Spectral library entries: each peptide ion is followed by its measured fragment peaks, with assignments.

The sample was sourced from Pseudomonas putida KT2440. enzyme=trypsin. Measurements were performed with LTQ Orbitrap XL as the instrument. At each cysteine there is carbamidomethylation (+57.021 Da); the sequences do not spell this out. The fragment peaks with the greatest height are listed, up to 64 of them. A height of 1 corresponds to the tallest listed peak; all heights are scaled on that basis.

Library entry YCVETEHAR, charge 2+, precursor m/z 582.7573
84.081   0.19
129.102   0.25
136.075   0.92 = imm Y
175.119   0.68 = y1+
181.097   0.81
232.111   0.14
244.164   0.13
296.106   0.08 = a2+
307.073   0.08
324.100   0.62 = b2+
332.158   0.04
501.227   0.22 = y8++
565.237   0.13
613.302   0.27 = y5+
742.346   0.60 = y6+
841.414   1.00 = y7+
1001.451   0.09 = y8+
Match probability: 0.99

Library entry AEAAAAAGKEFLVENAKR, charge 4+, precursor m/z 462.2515
129.102   0.15
143.081   0.42 = internal AA
155.081   0.32
173.092   1.00 = a2+
175.119   0.15 = y1+
186.124   0.04 = internal GK
201.087   0.59 = b2+
214.118   0.16 = internal AAA
451.261   0.08
488.296   0.19 = y4+
501.947   0.13 = y14+++
506.778   0.28
528.302   0.04
617.338   0.61 = y5+
645.862   0.24 = y11++
681.379   0.22 = y12++
710.344   0.09
716.402   0.30 = y6+
752.413   0.22 = y14++
825.366   0.14
829.491   0.13 = y7+
976.557   0.16 = y8+
1105.590   0.15 = y9+
Match probability: 0.98

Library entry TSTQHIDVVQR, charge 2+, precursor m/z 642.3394
110.071   0.74 = imm H
175.119   0.34 = y1+
189.087   0.15 = b2+
433.744   0.84 = y7++
488.769   0.15 = y8-H2O++
489.264   0.25 = y8-NH3++
501.316   0.30 = y4+
527.257   0.15 = a5+
548.301   0.37 = y9++
555.252   0.25 = b5+
591.811   0.23 = y10++
616.341   0.92 = y5+
633.338   0.27 = prec-H2O++
633.828   0.29 = prec-NH3++
634.337   0.36
729.422   1.00 = y6+
866.482   0.98 = y7+
Match probability: 0.99